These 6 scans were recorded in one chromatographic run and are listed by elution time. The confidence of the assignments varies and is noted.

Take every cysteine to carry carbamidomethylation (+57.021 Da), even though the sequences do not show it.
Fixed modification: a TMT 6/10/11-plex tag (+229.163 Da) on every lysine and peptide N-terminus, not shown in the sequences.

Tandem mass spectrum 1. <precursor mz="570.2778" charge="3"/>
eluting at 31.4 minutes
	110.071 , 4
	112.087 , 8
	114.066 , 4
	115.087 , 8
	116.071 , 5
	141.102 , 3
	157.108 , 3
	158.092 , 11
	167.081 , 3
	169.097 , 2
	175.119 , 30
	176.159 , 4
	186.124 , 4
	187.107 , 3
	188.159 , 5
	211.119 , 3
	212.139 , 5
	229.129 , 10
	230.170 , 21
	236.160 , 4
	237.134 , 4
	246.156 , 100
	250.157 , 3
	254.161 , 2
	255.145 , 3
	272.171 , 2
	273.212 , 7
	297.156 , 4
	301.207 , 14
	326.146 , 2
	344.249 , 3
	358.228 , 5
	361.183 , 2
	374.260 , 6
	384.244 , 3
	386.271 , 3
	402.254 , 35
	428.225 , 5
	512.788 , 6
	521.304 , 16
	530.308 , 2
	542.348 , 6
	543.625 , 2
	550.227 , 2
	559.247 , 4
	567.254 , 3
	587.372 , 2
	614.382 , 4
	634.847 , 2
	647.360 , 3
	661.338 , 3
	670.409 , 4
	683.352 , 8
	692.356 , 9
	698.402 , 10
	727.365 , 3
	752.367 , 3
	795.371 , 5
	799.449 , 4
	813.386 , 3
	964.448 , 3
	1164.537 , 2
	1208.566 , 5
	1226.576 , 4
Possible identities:
  ATPAQTPRS(ph)EDAR (80%)
  ATPAQT(ph)PRSEDAR (15%)
The peaks do not settle the modification site.
Protein: DNA replication licensing factor MCM4 (MCM4, P33991) | Species: Homo sapiens
Peak labels for the first candidate:
* 175.12 = y1
* 246.16 = y2
* 361.18 = y3
* 301.21 = b1
* 402.25 = b2
* 698.40 = b5
* 799.45 = b6
* 157.11 = y1-H2O
* 158.09 = y1-NH3
* 229.13 = y2-NH3
* 559.25 = y5-H3PO4
* 384.24 = b2-H2O
* 683.35 = b11-H3PO4++
* 273.21 = a1
* 374.26 = a2
* 670.41 = a5
* 141.10 = internal-PA-CO
* 169.10 = internal-PA
* 254.16 = internal-PR
* 297.16 = internal-PAQ
* 112.09 = immonium R-NH3
* 230.17 = whole tag

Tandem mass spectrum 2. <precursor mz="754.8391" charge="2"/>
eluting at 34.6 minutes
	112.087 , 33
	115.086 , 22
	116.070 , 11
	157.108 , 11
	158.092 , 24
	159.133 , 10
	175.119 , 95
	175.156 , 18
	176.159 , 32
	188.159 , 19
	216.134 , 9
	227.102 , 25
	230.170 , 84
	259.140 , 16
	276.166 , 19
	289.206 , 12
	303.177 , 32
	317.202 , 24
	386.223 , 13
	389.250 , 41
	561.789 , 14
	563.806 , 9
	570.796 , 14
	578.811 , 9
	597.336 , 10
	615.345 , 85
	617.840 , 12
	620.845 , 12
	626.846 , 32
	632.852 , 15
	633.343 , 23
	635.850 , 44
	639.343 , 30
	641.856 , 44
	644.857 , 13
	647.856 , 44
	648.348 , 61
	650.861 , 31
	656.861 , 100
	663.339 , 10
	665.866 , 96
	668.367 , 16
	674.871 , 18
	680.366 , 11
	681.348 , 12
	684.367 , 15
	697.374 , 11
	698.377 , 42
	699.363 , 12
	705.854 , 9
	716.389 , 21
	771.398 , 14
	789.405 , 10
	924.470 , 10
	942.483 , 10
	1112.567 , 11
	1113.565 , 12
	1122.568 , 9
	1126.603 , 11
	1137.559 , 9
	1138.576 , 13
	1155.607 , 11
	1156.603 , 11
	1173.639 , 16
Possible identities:
  SS(ph)RSS(ph)PELTR (85%)
  SSRS(ph)S(ph)PELTR (5%)
The peaks do not settle the modification site.
Calculated monoisotopic mass: 1507.6636 Da | Precursor error: +0.0 ppm | Share of listed intensity explained: 32% | Backbone bonds with an ion: 5 of 9 | Protein: Serine/arginine repetitive matrix protein 2 (SRRM2, Q9UQ35) | Species: Homo sapiens
Peak labels for the first candidate:
* 175.12 = y1
* 276.17 = y2
* 389.25 = y3
* 615.35 = y5
* 317.20 = b1
* 157.11 = y1-H2O
* 158.09 = y1-NH3
* 259.14 = y2-NH3
* 597.34 = y5-H2O
* 684.37 = y6-H3PO4
* 771.40 = y7-H3PO4
* 386.22 = b2-H3PO4
* 289.21 = a1
* 705.85 = precursor-H3PO4++
* 112.09 = immonium R-NH3
* 230.17 = whole tag

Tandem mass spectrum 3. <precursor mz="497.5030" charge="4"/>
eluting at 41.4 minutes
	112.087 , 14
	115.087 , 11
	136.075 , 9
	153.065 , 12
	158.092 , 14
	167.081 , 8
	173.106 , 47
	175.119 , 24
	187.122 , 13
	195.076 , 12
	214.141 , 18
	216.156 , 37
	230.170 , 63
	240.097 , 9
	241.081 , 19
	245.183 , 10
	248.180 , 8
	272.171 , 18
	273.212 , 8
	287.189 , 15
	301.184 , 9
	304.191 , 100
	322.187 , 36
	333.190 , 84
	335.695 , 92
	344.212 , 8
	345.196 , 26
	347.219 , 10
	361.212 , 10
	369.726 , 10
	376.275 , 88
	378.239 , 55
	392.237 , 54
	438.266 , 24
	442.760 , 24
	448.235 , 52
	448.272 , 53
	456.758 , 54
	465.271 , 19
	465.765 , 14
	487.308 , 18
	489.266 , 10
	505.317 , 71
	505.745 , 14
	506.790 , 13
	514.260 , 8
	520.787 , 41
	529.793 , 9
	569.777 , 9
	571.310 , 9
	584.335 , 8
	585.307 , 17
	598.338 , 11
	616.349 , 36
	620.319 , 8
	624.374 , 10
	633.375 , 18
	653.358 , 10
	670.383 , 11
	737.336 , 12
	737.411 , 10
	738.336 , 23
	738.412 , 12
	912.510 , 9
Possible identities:
  RSQS(ph)IEQESQEK (98%)
Calculated monoisotopic mass: 1985.9825 Da | Precursor error: +0.2 ppm | Share of listed intensity explained: 39% | Backbone bonds with an ion: 6 of 11 | Protein: Pre-mRNA-splicing factor 38B (PRPF38B, Q5VTL8) | Species: Homo sapiens
Peak labels:
* 376.28 = y1
* 505.32 = y2
* 633.38 = y3
* 301.18 = b3++
* 505.75 = b6++
* 569.78 = b7++
* 487.31 = y2-H2O
* 616.35 = y3-NH3
* 584.34 = b3-NH3
* 670.38 = b4-H3PO4
* 335.70 = b4-H3PO4++
* 392.24 = b5-H3PO4++
* 912.51 = b6-H3PO4
* 456.76 = b6-H3PO4++
* 520.79 = b7-H3PO4++
* 585.31 = b8-H3PO4++
* 112.09 = immonium R-NH3
* 230.17 = whole tag

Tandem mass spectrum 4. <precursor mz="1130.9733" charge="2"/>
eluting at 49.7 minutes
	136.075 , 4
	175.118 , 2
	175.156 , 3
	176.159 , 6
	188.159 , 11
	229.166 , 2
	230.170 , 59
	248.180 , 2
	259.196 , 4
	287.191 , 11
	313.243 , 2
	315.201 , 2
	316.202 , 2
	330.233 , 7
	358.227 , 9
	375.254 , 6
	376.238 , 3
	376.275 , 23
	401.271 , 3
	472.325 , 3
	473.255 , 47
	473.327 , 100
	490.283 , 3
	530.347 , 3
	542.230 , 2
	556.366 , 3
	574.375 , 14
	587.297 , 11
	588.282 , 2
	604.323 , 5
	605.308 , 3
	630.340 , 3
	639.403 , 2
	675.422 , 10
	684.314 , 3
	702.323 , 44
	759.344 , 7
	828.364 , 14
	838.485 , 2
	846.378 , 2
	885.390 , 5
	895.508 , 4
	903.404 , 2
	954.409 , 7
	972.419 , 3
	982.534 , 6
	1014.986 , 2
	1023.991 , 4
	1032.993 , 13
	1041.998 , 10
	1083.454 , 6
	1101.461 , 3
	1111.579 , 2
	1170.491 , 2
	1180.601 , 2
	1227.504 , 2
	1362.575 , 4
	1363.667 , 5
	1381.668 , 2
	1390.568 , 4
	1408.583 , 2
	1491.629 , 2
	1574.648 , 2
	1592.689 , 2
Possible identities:
  GADNDGSGS(ph)ES(ph)GYTTPK (50%)
  GADNDGS(ph)GS(ph)ESGYTTPK (35%)
  GADNDGS(ph)GSES(ph)GYTTPK (10%)
The peaks do not settle the modification site.
Protein: FMR1-interacting protein NUFIP2 (NUFIP2, Q7Z417) | Species: Homo sapiens
Peak labels for the first candidate:
* 376.28 = y1
* 473.33 = y2
* 574.38 = y3
* 675.42 = y4
* 838.49 = y5
* 895.51 = y6
* 287.19 = b1
* 358.23 = b2
* 473.26 = b3
* 587.30 = b4
* 702.32 = b5
* 759.34 = b6
* 846.38 = b7
* 903.40 = b8
* 556.37 = y3-H2O
* 684.31 = b5-H2O
* 828.36 = b7-H2O
* 885.39 = b8-H2O
* 972.42 = b9-H3PO4
* 1101.46 = b10-H3PO4
* 259.20 = a1
* 330.23 = a2
* 136.08 = immonium Y
* 230.17 = whole tag

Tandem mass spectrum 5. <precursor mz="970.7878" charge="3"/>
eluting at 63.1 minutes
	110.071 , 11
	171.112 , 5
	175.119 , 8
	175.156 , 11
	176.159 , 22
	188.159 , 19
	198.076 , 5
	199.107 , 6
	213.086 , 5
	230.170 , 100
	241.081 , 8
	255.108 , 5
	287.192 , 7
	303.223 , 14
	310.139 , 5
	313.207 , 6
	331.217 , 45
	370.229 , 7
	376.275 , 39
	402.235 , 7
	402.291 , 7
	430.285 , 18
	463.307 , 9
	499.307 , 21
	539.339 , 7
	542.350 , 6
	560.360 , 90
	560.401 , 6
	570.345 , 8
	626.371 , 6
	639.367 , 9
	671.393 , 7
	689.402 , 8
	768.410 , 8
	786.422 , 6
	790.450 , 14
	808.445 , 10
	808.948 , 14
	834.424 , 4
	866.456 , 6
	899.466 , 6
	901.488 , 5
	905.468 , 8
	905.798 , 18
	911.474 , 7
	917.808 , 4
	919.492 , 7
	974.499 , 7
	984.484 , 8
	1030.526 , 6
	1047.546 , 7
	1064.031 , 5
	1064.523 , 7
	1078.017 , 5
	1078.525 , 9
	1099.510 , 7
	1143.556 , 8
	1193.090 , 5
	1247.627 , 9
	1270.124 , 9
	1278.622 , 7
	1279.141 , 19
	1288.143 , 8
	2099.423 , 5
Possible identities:
  TVS(ph)ASES(ph)EDRLVAEQETEPSK (80%)
  TVS(ph)AS(ph)ESEDRLVAEQETEPSK (10%)
  TVSAS(ph)ES(ph)EDRLVAEQETEPSK (5%)
The peaks do not settle the modification site.
Protein: Cell cycle progression protein 1 (CCPG1, Q9ULG6) | Species: Homo sapiens
Peak labels for the first candidate:
* 376.28 = y1
* 463.31 = y2
* 560.36 = y3
* 689.40 = y4
* 790.45 = y5
* 919.49 = y6
* 1047.55 = y7
* 1247.63 = y9
* 808.45 = y12++
* 331.22 = b1
* 430.29 = b2
* 542.35 = y3-H2O
* 671.39 = y4-H2O
* 901.49 = y6-H2O
* 1030.53 = y7-NH3
* 499.31 = b3-H3PO4
* 570.35 = b4-H3PO4
* 786.42 = b6-H3PO4
* 303.22 = a1
* 402.29 = a2
* 171.11 = internal-VA
* 230.17 = whole tag
* 808.95 = y12++ isotope

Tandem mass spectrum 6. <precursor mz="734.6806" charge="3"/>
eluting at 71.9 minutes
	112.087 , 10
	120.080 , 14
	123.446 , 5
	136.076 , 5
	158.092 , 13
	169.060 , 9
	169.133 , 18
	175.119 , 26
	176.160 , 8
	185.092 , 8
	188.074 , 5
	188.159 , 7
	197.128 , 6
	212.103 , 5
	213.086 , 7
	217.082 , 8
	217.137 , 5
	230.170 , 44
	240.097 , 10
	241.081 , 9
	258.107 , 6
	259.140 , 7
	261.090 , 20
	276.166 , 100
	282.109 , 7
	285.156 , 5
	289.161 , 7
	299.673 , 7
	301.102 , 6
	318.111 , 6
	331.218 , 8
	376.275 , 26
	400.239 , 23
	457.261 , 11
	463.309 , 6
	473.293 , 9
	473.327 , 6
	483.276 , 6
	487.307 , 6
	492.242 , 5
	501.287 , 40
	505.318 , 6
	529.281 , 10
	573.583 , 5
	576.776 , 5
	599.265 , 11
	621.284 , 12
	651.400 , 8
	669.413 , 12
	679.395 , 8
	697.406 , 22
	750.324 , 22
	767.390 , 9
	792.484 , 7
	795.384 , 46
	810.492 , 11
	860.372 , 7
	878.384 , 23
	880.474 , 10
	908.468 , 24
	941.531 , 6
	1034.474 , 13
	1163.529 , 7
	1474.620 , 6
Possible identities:
  TS(ph)TPVIMEGVQEETDTR (60%)
  TST(ph)PVIMEGVQEETDTR (35%)
The peaks do not settle the modification site.
Protein: Biorientation of chromosomes in cell division protein 1-like 1 (BOD1L1, Q8NFC6) | Species: Homo sapiens
Peak labels for the first candidate:
* 175.12 = y1
* 276.17 = y2
* 492.24 = y4
* 621.28 = y5
* 750.32 = y6
* 878.38 = y7
* 1034.47 = y9
* 331.22 = b1
* 599.27 = b3
* 795.38 = b5
* 908.47 = b6
* 158.09 = y1-NH3
* 259.14 = y2-NH3
* 860.37 = y7-H2O
* 400.24 = b2-H3PO4
* 501.29 = b3-H3PO4
* 697.41 = b5-H3PO4
* 810.49 = b6-H3PO4
* 941.53 = b7-H3PO4
* 767.39 = a5
* 880.47 = a6
* 169.13 = internal-PV-CO
* 197.13 = internal-PV
* 217.08 = internal-TD
* 240.10 = internal-QE-H2O
* 258.11 = internal-QE
* 261.09 = internal-ME
* 285.16 = internal-GVQ
* 318.11 = internal-MEG
* 112.09 = immonium R-NH3
* 230.17 = whole tag

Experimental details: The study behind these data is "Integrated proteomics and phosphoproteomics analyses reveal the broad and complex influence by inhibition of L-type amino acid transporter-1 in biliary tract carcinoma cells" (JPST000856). The sample material stems from Homo sapiens. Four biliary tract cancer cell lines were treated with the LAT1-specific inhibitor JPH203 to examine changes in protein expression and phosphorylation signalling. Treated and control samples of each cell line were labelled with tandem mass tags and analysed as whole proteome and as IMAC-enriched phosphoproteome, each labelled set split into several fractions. The sample: strain: KKU-100; material: biliary tract cancer cells; extract: IMAC phosphopeptide enrichment. The digesting enzyme was trypsin. The peptides were measured on Q Exactive.